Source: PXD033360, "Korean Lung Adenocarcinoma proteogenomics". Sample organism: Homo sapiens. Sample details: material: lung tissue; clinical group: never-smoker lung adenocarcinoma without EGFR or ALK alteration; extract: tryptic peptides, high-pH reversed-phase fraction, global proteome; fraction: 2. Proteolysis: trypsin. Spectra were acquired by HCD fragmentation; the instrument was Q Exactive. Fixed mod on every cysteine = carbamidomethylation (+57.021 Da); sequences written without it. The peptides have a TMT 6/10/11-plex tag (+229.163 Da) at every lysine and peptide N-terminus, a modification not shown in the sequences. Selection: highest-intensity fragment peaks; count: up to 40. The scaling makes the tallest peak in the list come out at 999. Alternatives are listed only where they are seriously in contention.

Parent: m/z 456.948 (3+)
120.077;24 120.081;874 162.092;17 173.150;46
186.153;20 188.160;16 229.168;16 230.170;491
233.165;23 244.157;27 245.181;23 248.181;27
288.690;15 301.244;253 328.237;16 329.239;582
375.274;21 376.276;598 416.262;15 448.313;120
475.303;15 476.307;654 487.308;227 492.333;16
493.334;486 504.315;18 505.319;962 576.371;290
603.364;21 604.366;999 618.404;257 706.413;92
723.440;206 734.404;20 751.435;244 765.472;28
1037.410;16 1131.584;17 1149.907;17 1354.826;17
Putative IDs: {"VFQFLEK": "low, 50%", "VFQFIEK": "low, 50%"}
Assigned peaks under the best match: {"imm(F)": 120.081, "whole tag": 230.170, "y2-18(2+)": 244.157, "a1": 301.244, "b1": 329.239, "y1": 376.276, "a2": 448.313, "b2": 476.307, "y2-18": 487.308, "y2": 505.319, "a3": 576.371, "b3": 604.366, "y3": 618.404, "a4": 723.440, "b4-17": 734.404, "b4": 751.435, "y4": 765.472}